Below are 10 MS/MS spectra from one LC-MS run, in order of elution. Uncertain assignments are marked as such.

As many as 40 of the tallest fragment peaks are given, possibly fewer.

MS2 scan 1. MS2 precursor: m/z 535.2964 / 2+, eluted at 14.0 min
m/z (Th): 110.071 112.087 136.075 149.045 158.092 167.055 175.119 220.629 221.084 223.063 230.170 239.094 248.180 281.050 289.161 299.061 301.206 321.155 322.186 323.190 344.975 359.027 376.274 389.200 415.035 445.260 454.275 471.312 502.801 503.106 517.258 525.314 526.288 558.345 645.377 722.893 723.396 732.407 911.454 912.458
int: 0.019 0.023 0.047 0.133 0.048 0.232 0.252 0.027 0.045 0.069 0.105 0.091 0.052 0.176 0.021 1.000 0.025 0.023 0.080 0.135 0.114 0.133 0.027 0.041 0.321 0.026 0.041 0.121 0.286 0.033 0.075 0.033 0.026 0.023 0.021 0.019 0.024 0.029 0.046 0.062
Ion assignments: {"y_1": 175.119, "b_2": 445.260, "b_3": 558.345, "b_4": 645.377, "b_5": 732.407, "y_1-NH3": 158.092, "y_2-NH3": 321.155, "precursor-H2O++": 526.288, "Imm-R-NH3": 112.087, "Imm-Y": 136.075, "whole tag": 230.170}
Candidates, best first:
#1 [TMT6plex]-SQLSSYR - 0.90
Calculated monoisotopic mass: 1068.5767 Da
Explained intensity: 15%
Observed mass: 1068.578 Da

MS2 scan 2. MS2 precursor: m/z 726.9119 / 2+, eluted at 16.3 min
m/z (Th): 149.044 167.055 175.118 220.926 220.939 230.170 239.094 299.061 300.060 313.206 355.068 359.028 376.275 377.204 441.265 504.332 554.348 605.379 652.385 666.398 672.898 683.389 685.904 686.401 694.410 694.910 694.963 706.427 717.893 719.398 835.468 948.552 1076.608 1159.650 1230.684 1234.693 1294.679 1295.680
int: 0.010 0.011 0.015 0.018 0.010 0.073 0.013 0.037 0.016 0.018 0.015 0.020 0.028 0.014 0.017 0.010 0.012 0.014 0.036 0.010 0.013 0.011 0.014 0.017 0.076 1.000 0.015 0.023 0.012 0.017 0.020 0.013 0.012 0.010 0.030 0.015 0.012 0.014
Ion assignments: {"y_1": 376.275, "y_2": 504.332, "y_3": 605.379, "y_4": 706.427, "y_5": 835.468, "y_6": 948.552, "y_7": 1076.608, "b_1": 377.204, "b_2-CH4SO": 441.265, "b_3-CH4SO": 554.348, "b_4-CH4SO": 683.389, "precursor-CH4SO++": 694.910, "whole tag": 230.170}
Candidates, best first:
#1 [TMT6plex]-M[Oxidation]QIETTQK[TMT6plex] - 0.90
Calculated monoisotopic mass: 1451.8060 Da
Explained intensity: 72%
Observed mass: 1451.809 Da

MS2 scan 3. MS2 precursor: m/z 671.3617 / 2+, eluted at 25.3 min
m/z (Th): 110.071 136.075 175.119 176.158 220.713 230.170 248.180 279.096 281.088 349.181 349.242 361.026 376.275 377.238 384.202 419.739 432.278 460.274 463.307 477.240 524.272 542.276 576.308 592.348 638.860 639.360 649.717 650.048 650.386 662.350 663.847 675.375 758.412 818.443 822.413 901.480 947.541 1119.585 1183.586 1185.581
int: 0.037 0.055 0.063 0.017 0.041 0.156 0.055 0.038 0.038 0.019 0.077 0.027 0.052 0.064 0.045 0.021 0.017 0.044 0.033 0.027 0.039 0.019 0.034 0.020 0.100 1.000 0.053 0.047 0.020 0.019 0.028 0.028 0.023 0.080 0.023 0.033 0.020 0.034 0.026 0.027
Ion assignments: {"y_1": 376.275, "y_2": 463.307, "y_3": 592.348, "y_5": 818.443, "b_1": 377.238, "b_2": 524.272, "y_6-CH4SO": 901.480, "b_2-CH4SO": 460.274, "a_1": 349.242, "precursor-CH4SO++": 639.360, "precursor-H2O++": 662.350, "whole tag": 230.170}
Candidates, best first:
#1 [TMT6plex]-FM[Oxidation]PEESK[TMT6plex] - 0.90
Calculated monoisotopic mass: 1340.7052 Da
Explained intensity: 62%
Protein match: Pyruvate:ferredoxin oxidoreductase (nifJ, A0ABX6NC80)
Observed mass: 1340.709 Da

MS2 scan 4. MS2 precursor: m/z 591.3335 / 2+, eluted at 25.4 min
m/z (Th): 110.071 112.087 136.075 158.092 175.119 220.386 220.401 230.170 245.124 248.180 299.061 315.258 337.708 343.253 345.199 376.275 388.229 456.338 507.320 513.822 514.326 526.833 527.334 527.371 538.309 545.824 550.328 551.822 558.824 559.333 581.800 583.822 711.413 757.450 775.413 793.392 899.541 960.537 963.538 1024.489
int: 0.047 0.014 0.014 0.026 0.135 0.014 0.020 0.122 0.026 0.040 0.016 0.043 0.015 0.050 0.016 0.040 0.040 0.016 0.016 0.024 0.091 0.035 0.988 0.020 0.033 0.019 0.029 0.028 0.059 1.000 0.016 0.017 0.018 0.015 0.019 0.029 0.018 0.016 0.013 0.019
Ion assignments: {"y_1": 175.119, "b_1": 343.253, "b_2": 456.338, "b_3": 527.371, "y_1-NH3": 158.092, "y_2-NH3": 245.124, "y_7-CH4SO": 775.413, "b_5-CH4SO": 757.450, "a_1": 315.258, "precursor-CH4SO++": 559.333, "Imm-R-NH3": 112.087, "whole tag": 230.170}
Candidates, best first:
#1 [TMT6plex]-ILAM[Oxidation]M[Oxidation]VSR - 0.90
Calculated monoisotopic mass: 1180.6511 Da
Explained intensity: 46%
Protein match: Transcription termination/antitermination protein NusG (nusG, A0A6P1ZHB7)
Observed mass: 1180.652 Da

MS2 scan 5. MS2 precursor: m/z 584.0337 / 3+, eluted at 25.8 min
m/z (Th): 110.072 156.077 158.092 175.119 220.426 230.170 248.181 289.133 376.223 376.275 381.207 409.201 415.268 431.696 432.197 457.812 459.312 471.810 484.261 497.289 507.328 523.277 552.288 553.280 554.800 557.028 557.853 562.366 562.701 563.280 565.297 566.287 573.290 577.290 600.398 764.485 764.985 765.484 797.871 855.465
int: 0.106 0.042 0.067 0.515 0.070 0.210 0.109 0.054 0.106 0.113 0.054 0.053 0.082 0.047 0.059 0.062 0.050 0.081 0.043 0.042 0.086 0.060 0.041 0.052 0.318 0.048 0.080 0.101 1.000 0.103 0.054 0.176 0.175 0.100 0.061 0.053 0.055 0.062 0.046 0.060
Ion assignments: {"y_1": 376.275, "b_3++": 415.268, "b_4++": 471.810, "b_5++": 507.328, "b_6++": 557.853, "y_2-CH4SO": 459.312, "precursor-CH4SO+++": 562.701, "whole tag": 230.170}
Candidates, best first:
#1 [TMT6plex]-K[TMT6plex]NQLATIM[Oxidation]K[TMT6plex] - 0.90
Calculated monoisotopic mass: 1749.0791 Da
Explained intensity: 36%
Observed mass: 1749.079 Da

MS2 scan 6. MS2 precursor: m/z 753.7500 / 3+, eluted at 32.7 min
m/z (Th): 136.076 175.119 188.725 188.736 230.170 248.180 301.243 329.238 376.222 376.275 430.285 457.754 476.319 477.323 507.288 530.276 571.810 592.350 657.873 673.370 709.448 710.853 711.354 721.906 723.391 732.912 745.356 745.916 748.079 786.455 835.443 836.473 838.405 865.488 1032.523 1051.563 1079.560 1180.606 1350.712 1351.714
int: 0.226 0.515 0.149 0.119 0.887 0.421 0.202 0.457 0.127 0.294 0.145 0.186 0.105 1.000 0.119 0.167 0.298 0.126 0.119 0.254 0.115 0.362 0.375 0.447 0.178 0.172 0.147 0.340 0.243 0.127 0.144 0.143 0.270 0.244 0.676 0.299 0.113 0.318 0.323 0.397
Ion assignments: {"y_1": 376.275, "y_4": 709.448, "y_13++": 865.488, "b_3": 530.276, "b_11-NH3++": 710.853, "precursor-NH3+++": 748.079, "whole tag": 230.170, "b_11-NH3++ 13C": 711.354}
Candidates, best first:
#1 [TMT6plex]-NADSMGIRPEHIFVSK[TMT6plex] - 0.60
#2 other - 0.40
Observed mass: 2258.228 Da

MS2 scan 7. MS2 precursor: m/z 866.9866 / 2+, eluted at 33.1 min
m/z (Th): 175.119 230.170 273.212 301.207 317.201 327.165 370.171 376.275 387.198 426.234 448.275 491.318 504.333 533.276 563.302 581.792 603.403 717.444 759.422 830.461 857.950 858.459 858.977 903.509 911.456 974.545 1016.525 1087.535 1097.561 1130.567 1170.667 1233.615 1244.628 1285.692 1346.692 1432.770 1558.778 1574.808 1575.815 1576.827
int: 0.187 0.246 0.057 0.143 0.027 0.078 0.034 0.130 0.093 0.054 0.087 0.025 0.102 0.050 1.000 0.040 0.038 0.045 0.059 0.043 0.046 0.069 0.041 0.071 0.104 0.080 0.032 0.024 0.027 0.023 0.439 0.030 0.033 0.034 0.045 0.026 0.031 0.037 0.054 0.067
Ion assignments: {"y_1": 376.275, "y_2": 504.333, "y_3": 603.403, "y_4": 717.444, "y_6": 903.509, "y_7": 974.545, "y_9": 1170.667, "y_10": 1285.692, "y_11": 1432.770, "b_1": 301.207, "b_2": 448.275, "b_3": 563.302, "b_5": 759.422, "b_6": 830.461, "b_8": 1016.525, "b_9": 1130.567, "a_1": 273.212, "whole tag": 230.170}
Candidates, best first:
#1 [TMT6plex]-AFDPVAGENVQK[TMT6plex] - 0.99
Calculated monoisotopic mass: 1731.9561 Da
Explained intensity: 69%
Protein match: UDP-glucose 6-dehydrogenase (DQK91_06730, A0A6P1ZMD2)
Observed mass: 1731.959 Da

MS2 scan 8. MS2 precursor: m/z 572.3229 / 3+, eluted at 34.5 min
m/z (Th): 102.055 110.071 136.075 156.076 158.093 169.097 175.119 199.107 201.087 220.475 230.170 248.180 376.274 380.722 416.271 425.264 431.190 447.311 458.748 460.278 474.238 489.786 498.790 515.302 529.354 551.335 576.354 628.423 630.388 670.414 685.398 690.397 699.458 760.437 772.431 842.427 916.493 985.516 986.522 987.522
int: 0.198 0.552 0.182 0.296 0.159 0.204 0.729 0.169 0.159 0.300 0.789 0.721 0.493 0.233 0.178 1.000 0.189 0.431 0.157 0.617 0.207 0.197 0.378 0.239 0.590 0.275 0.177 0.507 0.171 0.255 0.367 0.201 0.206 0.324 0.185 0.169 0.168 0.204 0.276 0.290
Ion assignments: {"y_1": 175.119, "y_6": 685.398, "y_7": 772.431, "b_2": 416.271, "b_3": 529.354, "b_4": 628.423, "b_5": 699.458, "y_1-NH3": 158.093, "Imm-E": 102.055, "whole tag": 230.170}
Candidates, best first:
#1 [TMT6plex]-SVLVAEDSPTQALR - 0.99
Calculated monoisotopic mass: 1713.9464 Da
Explained intensity: 30%
Observed mass: 1713.947 Da

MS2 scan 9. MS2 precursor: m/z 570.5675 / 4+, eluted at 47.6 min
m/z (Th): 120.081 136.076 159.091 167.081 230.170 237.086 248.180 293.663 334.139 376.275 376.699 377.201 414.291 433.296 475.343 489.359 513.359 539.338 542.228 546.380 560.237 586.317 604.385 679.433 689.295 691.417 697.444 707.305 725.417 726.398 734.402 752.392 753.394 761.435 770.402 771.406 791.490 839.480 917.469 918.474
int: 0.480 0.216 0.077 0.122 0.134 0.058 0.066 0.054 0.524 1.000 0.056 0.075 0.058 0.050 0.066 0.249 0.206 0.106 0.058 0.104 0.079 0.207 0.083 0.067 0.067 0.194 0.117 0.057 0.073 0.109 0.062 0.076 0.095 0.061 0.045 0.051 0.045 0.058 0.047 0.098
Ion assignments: {"y_1": 376.275, "y_2": 475.343, "y_5": 761.435, "b_2": 414.291, "b_3": 513.359, "b_5": 697.444, "b_5-H2O": 679.433, "Imm-F": 120.081, "Imm-Y": 136.076, "whole tag": 230.170}
Candidates, best first:
#1 [TMT6plex]-IAVPSPFSGGAAAYGDNVK[TMT6plex] - 0.90
Calculated monoisotopic mass: 2278.2363 Da
Explained intensity: 44%
Observed mass: 2278.241 Da

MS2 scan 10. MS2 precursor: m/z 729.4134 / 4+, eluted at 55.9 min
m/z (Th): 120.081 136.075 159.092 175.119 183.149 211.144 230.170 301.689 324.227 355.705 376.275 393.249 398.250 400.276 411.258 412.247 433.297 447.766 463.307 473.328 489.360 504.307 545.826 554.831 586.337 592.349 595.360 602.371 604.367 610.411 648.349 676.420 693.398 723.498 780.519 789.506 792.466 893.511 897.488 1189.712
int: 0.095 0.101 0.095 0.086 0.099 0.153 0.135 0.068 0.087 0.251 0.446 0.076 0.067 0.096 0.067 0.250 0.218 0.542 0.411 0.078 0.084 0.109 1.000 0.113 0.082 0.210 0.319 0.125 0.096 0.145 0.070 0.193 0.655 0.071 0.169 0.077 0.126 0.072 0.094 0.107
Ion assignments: {"y_1": 376.275, "y_2": 463.307, "y_3": 592.349, "y_4": 693.398, "y_5": 792.466, "y_6": 893.511, "b_4++": 355.705, "b_5++": 412.247, "b_6++": 447.766, "b_7++": 504.307, "b_8++": 554.831, "b_9++": 604.367, "b_8-H2O++": 545.826, "b_9-H2O": 1189.712, "b_9-H2O++": 595.360, "int PL-CO": 183.149, "int PL": 211.144, "int PLL": 324.227, "int LTVP": 411.258, "whole tag": 230.170}
Candidates, best first:
#1 [TMT6plex]-LTHEIALTVPLLSAAM[Oxidation]DTVTESK[TMT6plex] - 0.99
Calculated monoisotopic mass: 2913.6139 Da
Explained intensity: 72%
Protein match: Inosine-5'-monophosphate dehydrogenase (guaB, A0A6P1ZEJ9)
Observed mass: 2913.624 Da

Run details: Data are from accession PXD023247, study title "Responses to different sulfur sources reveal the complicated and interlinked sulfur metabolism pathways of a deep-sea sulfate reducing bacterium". The sample was prepared from Oceanidesulfovibrio marinus. Proteolysis: trypsin. Precursors were fragmented using HCD; instrument: Q Exactive Plus.